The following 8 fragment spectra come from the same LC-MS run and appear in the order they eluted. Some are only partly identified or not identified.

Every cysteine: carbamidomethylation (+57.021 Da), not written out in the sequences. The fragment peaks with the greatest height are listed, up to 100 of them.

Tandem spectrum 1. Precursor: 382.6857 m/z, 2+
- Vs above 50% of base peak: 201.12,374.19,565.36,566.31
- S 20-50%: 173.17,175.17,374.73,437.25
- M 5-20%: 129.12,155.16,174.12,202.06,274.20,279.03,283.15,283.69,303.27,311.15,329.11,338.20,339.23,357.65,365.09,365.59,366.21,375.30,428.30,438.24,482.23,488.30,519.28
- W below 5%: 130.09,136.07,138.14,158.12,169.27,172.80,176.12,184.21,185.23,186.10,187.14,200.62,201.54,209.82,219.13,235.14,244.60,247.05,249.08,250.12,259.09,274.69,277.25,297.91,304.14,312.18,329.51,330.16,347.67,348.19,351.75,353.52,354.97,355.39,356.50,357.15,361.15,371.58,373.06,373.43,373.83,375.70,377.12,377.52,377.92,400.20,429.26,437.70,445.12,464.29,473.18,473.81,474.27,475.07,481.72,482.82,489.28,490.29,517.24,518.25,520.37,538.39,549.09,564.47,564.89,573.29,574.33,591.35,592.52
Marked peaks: -
First choice: unassigned

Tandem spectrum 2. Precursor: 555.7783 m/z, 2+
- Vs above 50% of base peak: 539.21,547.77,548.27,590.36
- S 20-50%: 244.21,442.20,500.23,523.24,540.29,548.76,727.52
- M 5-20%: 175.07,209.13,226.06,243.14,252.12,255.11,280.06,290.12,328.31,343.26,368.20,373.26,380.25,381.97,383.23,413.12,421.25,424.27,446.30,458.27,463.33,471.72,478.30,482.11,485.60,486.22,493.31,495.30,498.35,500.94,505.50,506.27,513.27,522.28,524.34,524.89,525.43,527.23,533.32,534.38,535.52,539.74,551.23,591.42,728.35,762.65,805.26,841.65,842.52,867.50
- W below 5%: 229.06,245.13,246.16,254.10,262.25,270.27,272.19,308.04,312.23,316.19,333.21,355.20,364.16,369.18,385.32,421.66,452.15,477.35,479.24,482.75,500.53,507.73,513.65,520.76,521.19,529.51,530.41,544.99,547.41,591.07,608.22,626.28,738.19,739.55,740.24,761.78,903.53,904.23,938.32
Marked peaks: -
First choice: none found

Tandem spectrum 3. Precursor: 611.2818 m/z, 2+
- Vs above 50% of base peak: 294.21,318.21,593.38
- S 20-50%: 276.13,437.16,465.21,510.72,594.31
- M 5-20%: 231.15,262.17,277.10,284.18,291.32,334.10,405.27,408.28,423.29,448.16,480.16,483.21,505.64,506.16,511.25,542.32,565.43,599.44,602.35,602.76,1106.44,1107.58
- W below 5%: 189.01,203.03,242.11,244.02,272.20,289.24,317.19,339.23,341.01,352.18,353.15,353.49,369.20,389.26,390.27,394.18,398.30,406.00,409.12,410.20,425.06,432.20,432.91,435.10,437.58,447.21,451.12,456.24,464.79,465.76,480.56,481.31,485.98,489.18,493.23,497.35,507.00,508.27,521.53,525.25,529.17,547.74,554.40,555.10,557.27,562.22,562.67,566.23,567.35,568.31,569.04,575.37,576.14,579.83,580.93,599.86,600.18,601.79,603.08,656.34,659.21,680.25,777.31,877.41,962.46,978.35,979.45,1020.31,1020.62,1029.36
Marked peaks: -
First choice: no confident match

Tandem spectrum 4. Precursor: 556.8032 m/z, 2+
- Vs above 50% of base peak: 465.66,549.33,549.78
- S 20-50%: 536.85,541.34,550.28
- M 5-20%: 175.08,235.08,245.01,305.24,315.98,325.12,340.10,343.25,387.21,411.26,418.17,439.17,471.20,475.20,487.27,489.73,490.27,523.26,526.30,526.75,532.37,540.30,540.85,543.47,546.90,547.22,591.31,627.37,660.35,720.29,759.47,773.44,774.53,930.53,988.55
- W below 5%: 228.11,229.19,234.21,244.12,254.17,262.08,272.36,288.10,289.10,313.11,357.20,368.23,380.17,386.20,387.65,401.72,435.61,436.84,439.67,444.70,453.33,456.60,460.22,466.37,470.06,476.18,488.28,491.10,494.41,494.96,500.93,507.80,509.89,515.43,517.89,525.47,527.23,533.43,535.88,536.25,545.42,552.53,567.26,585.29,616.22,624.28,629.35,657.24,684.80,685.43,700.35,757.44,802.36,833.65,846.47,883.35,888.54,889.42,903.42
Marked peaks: -
First choice: not identified

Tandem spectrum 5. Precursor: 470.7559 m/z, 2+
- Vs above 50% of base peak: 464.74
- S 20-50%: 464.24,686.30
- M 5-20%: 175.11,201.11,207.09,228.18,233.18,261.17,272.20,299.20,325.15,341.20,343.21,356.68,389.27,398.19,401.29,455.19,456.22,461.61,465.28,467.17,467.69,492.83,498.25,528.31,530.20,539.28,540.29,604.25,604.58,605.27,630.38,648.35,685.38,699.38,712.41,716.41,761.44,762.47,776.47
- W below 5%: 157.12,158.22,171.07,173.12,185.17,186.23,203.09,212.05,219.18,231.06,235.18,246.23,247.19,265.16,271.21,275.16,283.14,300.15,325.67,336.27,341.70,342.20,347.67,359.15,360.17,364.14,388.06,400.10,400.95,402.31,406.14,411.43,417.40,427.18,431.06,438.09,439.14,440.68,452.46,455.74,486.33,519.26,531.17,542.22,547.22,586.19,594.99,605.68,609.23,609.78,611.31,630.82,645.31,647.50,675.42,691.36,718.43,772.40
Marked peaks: -
First choice: none found

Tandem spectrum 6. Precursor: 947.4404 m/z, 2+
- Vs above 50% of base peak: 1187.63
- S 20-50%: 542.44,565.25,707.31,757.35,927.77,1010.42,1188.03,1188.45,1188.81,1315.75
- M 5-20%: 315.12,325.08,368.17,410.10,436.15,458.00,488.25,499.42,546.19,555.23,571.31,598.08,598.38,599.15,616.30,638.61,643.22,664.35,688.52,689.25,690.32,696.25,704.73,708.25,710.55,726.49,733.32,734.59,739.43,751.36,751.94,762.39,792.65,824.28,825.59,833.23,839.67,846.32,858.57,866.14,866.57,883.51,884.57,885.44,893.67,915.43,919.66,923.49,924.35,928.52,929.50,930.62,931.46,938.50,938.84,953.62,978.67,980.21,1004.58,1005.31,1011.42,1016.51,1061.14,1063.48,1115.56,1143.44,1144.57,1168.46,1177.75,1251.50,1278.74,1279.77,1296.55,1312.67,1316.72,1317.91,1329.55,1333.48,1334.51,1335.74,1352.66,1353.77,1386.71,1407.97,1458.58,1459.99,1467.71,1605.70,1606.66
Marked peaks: [(542.44, "y6"), (757.35, "y8 +NT"), (436.15, "y9 2+ +I"), (927.77, "y10 +G"), (1187.63, "y12 +PY"), (1315.75, "y13 +Q"), (1386.71, "y14 +A"), (707.31, "b6"), (1251.50, "b11"), (1352.66, "b12 +T"), (739.43, "y8-H2O"), (689.25, "b6-H2O"), (1334.51, "b12-H2O"), (938.50, "precursor-H2O 2+"), (708.25, "b6 iso1"), (1316.72, "y13 iso1"), (1353.77, "b12 iso1")]
First choice: MDTCAQPYGINTPGALGK
How sure: 0.99
Calculated monoisotopic mass: 1892.8761 Da
Error: -5.2 ppm
Protein's organism: Prymnesium parvum

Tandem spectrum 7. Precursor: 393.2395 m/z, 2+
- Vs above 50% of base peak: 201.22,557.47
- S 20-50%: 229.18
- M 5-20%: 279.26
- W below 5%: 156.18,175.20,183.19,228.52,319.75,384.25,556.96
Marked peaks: [(557.47, "y5"), (279.26, "y5 2+"), (229.18, "b2 +DI"), (201.22, "a2"), (384.25, "precursor-H2O 2+")]
First choice: DIPSLLK
How sure: 0.30

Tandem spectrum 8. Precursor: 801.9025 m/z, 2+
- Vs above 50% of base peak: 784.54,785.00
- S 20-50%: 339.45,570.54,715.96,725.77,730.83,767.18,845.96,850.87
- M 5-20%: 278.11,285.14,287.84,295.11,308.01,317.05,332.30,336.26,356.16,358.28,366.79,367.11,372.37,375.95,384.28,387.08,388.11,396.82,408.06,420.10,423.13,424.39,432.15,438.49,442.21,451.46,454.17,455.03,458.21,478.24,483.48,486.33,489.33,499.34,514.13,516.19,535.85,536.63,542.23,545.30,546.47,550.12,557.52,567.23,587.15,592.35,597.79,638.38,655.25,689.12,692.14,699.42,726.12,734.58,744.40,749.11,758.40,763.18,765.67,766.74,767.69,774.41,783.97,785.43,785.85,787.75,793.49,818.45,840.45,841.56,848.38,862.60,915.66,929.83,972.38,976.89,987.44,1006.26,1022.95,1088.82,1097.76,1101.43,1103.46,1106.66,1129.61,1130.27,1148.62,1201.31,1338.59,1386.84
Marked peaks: -
First choice: no peptide assigned

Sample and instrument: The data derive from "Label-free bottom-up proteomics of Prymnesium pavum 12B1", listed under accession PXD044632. The sample material stems from Prymnesium parvum. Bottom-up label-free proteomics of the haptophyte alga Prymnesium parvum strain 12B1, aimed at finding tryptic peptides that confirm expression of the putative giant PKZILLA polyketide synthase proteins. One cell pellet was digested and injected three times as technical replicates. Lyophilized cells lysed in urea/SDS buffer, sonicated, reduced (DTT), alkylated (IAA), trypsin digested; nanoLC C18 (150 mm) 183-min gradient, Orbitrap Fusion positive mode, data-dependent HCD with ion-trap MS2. The proteins underwent trypsin digestion. These are CID spectra acquired on Orbitrap Fusion. Low-resolution MS/MS; allow 0.5 m/z on fragment masses.